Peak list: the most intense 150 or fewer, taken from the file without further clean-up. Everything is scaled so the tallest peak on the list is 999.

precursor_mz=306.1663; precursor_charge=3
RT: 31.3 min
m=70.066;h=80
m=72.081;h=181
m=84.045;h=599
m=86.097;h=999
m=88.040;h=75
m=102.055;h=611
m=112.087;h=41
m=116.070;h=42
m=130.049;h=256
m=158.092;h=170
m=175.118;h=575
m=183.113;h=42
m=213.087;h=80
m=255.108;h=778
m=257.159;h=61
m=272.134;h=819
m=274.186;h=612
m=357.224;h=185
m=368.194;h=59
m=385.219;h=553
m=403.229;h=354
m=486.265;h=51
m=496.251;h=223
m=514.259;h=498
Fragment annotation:
imm V: 72.081
imm E-H2O: 84.045
imm L/I: 86.097
a(1): 88.040
imm E: 102.055
imm R-NH3: 112.087
y(1)-NH3: 158.092
y(1): 175.118
b(2)-NH3: 255.108
y(2)-NH3: 257.159
b(2): 272.134
y(2): 274.186
a(3): 357.224
b(3)-NH3: 368.194
b(3): 385.219
y(3): 403.229
a(4): 486.265
b(4)-H2O: 496.251
b(4): 514.259
Sequence: DRLEEVR
P(correct): 99%
Competing matches: none found
Theoretical neutral mass: 915.4774 Da; Precursor mass error: -0.4 ppm; Intensity explained: 94%; Observed mass: 915.477 Da; Order taken from the database: D1-R2

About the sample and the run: Protease used: trypsin. Data acquired on Q Exactive Plus.